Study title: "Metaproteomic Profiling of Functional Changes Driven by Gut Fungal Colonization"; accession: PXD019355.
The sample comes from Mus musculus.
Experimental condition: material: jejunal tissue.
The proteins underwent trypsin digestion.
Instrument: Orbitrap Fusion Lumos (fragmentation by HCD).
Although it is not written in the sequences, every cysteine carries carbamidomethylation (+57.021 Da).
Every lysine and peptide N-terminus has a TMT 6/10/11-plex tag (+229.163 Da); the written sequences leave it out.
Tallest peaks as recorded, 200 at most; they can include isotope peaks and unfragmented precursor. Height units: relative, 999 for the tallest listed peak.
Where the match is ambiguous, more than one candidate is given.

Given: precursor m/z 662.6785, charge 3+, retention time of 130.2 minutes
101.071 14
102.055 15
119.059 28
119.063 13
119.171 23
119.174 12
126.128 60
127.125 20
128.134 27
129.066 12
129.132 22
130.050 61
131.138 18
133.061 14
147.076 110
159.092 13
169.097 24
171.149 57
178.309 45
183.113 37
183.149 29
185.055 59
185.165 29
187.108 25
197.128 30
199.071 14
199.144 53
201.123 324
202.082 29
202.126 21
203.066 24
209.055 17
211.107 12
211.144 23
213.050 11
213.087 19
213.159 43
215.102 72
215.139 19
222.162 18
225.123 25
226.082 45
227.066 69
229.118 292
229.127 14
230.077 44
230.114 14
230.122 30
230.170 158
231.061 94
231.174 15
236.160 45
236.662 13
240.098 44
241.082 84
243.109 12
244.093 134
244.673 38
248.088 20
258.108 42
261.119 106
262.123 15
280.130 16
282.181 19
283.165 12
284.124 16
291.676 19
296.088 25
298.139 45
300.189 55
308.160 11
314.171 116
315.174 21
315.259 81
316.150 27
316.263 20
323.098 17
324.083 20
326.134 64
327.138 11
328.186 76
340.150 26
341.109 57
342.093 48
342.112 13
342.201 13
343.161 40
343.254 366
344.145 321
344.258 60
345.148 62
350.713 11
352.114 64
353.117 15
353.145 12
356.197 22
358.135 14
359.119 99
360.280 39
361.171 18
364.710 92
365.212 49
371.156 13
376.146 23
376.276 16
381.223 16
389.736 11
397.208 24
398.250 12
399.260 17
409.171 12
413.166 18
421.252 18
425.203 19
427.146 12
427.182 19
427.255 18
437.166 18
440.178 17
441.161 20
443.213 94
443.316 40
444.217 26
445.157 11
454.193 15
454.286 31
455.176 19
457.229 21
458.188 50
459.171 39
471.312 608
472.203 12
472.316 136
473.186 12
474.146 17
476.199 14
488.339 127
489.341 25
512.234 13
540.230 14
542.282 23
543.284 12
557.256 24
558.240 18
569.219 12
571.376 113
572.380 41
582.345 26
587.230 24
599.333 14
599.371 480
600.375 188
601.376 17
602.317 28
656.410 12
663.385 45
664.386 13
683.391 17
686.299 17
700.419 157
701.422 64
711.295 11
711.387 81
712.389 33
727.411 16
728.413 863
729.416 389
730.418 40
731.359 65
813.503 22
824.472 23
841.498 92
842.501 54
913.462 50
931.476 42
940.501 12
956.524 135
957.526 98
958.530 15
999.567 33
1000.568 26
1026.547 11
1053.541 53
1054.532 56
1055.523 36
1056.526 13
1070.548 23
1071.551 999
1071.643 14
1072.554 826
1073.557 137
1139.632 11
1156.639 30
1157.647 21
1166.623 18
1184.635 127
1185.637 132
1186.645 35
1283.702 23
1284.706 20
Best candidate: LQQELDDLVVDLDNQ (99%)
Mass error: -1.0 ppm
Share of listed intensity explained: 77%
From protein: Myosin-11 (Myh11, O08638)
Protein positions: 1425-1439
Taxon: Mus musculus
Measured neutral mass: 1985.014 Da
Cleavage: one end was not made by the enzyme
Order taken from the database: V10-L12
Interpreted peaks:
ion	m/z
imm. Q	101.07
imm. E	102.06
tag reporter	126.13
tag reporter	127.13
tag reporter	128.13
y1-18	129.07
tag reporter	129.13
tag reporter	131.14
y1	147.08
internal VV-28	171.15
internal LV-28	185.17
internal VD-28	187.11
internal VV	199.14
internal LD-28	201.12
internal DN-28	202.08
internal LD-28 M+1	202.13
internal DD-28	203.07
internal LV	213.16
internal VD	215.10
internal LD	229.12
internal DN	230.08
internal QE-28	230.11
tag ion	230.17
internal DD	231.06
tag ion M+1	231.17
internal QE-18	240.10
y2-18	243.11
y2-17	244.09
internal QE	258.11
y2	261.12
y2 M+1	262.12
internal VVD	314.17
internal VVD M+1	315.17
a1	315.26
a1 M+1	316.26
internal DLV	328.19
internal LDN	343.16
b1	343.25
internal LDD	344.15
b1 M+1	344.26
internal LDD M+1	345.15
y3-18	358.14
y3-17	359.12
y3	376.15
internal DLVV	427.26
internal DDLV	443.21
a2	443.32
internal DDLV M+1	444.22
b2-17	454.29
internal LDDL	457.23
internal DLDN	458.19
b2	471.31
y4-17	472.20
b2 M+1	472.32
internal ELDD	473.19
a3	571.38
a3 M+1	572.38
b3-17	582.35
y5-17	587.23
b3	599.37
b3 M+1	600.38
b3 M+2	601.38
y6-17	686.30
a4	700.42
a4 M+1	701.42
b4-17	711.39
b4-17 M+1	712.39
b4	728.41
b4 M+1	729.42
b4 M+2	730.42
a5	813.50
b5-17	824.47
b5	841.50
b5 M+1	842.50
b6	956.52
b6 M+1	957.53
b6 M+2	958.53
b7-18	1053.54
b7-17	1054.53
b7	1071.55
b7 M+1	1072.55
b7 M+2	1073.56
a8	1156.64
a8 M+1	1157.65
b8-18	1166.62
b8	1184.64
b8 M+1	1185.64
b8 M+2	1186.65
b9	1283.70
b9 M+1	1284.71